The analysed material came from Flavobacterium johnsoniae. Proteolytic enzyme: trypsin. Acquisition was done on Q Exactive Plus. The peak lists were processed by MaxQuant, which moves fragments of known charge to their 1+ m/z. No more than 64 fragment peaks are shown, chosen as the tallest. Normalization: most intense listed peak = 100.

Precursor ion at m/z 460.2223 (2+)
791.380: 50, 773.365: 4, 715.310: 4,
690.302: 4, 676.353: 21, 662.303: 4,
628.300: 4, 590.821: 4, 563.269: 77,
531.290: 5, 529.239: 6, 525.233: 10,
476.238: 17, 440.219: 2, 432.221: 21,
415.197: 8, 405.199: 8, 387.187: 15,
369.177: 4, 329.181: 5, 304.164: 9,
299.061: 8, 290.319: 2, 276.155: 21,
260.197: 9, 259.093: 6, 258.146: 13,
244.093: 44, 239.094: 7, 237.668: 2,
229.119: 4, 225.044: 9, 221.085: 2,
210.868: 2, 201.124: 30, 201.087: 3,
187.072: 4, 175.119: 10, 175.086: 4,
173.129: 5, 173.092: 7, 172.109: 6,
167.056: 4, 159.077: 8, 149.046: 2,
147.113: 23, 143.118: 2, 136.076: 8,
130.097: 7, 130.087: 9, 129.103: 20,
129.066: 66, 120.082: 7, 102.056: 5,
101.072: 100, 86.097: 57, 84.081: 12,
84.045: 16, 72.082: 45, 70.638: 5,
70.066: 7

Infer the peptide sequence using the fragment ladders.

Precursor neutral mass is 918.430 Da (m/z 460.2223, charge state 2+).

Reading from the C-terminal end, the y series starts at water plus a proton (19.018):
y1 147.113: +128.095 = K
y2 276.155: +129.042 = E
y3 405.199: +129.044 = E
y4 476.238: +71.039 = A
y5 563.269: +87.031 = S
y6 676.353: +113.084 = L/I
y7 791.380: +115.027 = D
How far from the last y ion to MH+? 128.06 = possibly Q, or A + G

Start at 1.007 (a proton) and follow the b series from the N-terminus:
b? 129.066: +128.059 = possibly Q, or A + G
b? 244.093: +115.027 = D

So far the sequence reads {128.059}DLSAEEK, with masses in place of the unread parts. Leu and Ile weigh the same, so both are written L.

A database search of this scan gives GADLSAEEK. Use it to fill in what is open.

128.059 = GA (calculated 128.059)
Whole peptide: calculated 918.429 Da, measured 918.430.

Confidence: firm
Annotated peaks: y1 at 147.113 | y2 at 276.155 | y3 at 405.199 | y4 at 476.238 | y5 at 563.269 | y6 at 676.353 | y7 at 791.380 | b2 at 129.066 | b3 at 244.093 | y1-18 at 129.103 | y1-17 at 130.087 | y2-18 at 258.146 | y3-18 at 387.187 | y7-18 at 773.365 | a2 at 101.072 | int SA at 159.077 | int AE-28 at 173.092 | int LS-28 at 173.129 | int AD at 187.072 | int AE at 201.087 | int LS at 201.124 | int DL at 229.119 | int EE at 259.093 | imm E-18 at 84.045 | imm K-17 at 84.081 | imm L/I at 86.097 | imm E at 102.056